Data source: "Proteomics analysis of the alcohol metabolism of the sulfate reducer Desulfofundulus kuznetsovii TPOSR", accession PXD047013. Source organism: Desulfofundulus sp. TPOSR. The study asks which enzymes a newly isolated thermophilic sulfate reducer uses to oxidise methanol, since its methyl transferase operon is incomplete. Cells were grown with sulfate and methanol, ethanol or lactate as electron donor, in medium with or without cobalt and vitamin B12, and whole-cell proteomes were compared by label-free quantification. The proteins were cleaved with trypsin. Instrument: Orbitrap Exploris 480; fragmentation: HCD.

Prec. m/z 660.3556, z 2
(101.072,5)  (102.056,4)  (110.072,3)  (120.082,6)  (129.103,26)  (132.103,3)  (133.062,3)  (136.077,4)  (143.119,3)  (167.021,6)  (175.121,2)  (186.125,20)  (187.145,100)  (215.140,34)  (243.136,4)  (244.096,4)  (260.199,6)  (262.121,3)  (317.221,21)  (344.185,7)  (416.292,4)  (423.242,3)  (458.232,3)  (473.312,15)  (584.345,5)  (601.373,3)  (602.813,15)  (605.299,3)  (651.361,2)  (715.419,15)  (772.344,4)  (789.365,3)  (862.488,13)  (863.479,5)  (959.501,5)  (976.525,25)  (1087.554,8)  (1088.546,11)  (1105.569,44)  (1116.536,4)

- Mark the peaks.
  132.103,y1 +L
260.199,y2 +K
317.221,y3 +G
416.292,y4 +V
473.312,y5 +G
601.373,y6 +Q
715.419,y7 +N
862.488,y8 +F
976.525,y9 +N
1105.569,y10 +E
215.140,b2 +TL
344.185,b3 +E
458.232,b4 +N
605.299,b5 +F
584.345,y6-NH3
959.501,y9-NH3
1087.554,y10-H2O
1088.546,y10-NH3
187.145,a2
651.361,precursor-H2O++
186.125,int GK
243.136,int LE
244.096,int EN
262.121,int NF
101.072,imm(Q)
102.056,imm(E)
120.082,imm(F)

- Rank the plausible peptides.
  TLENFNQGVGKL
Confidence: confident, 99%

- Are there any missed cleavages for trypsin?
  1 found, after K11.

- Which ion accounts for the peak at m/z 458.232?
  The peak at m/z 458.232 comes from b4, that is, the first 4 residues (TLEN), charge 1+.

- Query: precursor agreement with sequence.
  A theoretical m/z of 660.3513 puts the error at +6.5 ppm.

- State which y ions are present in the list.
  y1, y2, y3, y4, y5, y6, y7, y8, y9 and y10.